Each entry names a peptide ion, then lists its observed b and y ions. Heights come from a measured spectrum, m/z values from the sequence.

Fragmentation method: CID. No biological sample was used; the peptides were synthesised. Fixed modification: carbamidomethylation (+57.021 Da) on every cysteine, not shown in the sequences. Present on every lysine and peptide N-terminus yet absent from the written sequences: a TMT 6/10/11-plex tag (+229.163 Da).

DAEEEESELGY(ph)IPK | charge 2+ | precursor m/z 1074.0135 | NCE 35
345.197 10 b1+
376.276 29 y1+
416.234 6 b2+
473.328 100 y2+
545.277 15 b3+
586.413 14 y3+
674.319 18 b4+
801.879 1 y11++
803.362 22 b5+
829.442 8 y4+
886.464 39 y5+
901.919 4 y13++
932.405 37 b6+
999.548 31 y6+
1019.437 14 b7+
1128.590 1 y7+
1148.479 38 b8+
1215.622 23 y8+
1261.563 42 b9+
1318.585 14 b10+
1344.665 2 y9+
1473.708 4 y10+
1561.615 30 b11+
1602.750 1 y11+
1674.698 58 b12+
1731.793 2 y12+
1771.751 3 b13+
1802.830 10 y13+

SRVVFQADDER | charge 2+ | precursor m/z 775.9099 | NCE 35
304.162 60 y2+
317.202 1 b1+
419.188 18 y3+
473.303 3 b2+
473.787 1 b6++
509.306 3 b7++
534.215 3 y4+
566.819 4 b8++
572.372 2 b3+
605.253 2 y5+
617.812 2 y10++
624.333 14 b9++
671.440 2 b4+
688.854 8 b10++
733.311 6 y6+
818.509 1 b5+
880.380 2 y7+
946.567 2 b6+
979.448 2 y8+
1017.604 3 b7+
1078.516 6 y9+
1132.631 43 b8+
1247.658 100 b9+
1376.701 9 b10+

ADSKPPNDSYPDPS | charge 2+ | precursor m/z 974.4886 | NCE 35
301.207 1 b1+
415.182 8 y4+
416.234 26 b2+
503.266 1 b3+
578.246 2 y5+
584.840 6 b7++
642.353 100 b8++
665.278 2 y6+
685.869 18 b9++
767.401 85 b10++
815.927 4 b11++
860.524 34 b4+
957.577 10 b5+
1088.453 12 y10+
1168.673 1 b7+
1283.700 7 b8+
1370.732 2 b9+
1445.711 1 y11+
1532.743 2 y12+
1533.795 16 b10+

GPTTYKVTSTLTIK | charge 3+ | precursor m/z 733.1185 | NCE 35
287.192 14 b1+
376.276 83 y1+
485.292 11 b3+
489.360 28 y2+
546.347 8 y8++
553.834 67 b6++
586.340 11 b4+
590.407 53 y3+
603.368 69 b7++
653.892 53 b8++
697.408 78 b9++
703.492 81 y4+
724.976 36 y9++
747.932 39 b10++
749.403 14 b5+
804.539 100 y5+
806.508 42 y10++
854.998 58 b12++
857.032 19 y11++
891.571 53 y6+
907.556 8 y12++
911.540 31 b13++
956.082 61 y13++
992.619 47 y7+
1091.687 19 y8+
1106.661 6 b6+
1205.729 6 b7+
1306.777 17 b8+

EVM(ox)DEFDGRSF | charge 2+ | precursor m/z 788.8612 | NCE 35
359.213 10 b1+
458.281 90 b2+
466.241 100 y4+
581.268 7 y5+
605.317 7 b3+
662.806 23 b9++
706.322 47 b10++
720.344 50 b4+
728.336 20 y6+
849.386 13 b5+
857.379 73 y7+
972.406 7 y8+
996.455 7 b6+
1111.482 70 b7+
1119.441 33 y9+
1218.510 7 y10+

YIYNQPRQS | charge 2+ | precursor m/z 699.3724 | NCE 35
234.108 3 y2+
365.186 29 y6++
390.210 2 y3+
393.234 60 b1+
487.262 36 y4+
506.318 46 b2+
582.822 79 b7++
615.321 11 y5+
646.851 60 b8++
669.381 53 b3+
729.364 21 y6+
783.424 31 b4+
892.427 64 y7+
911.482 100 b5+
1005.511 66 y8+
1008.535 3 b6+
1164.636 2 b7+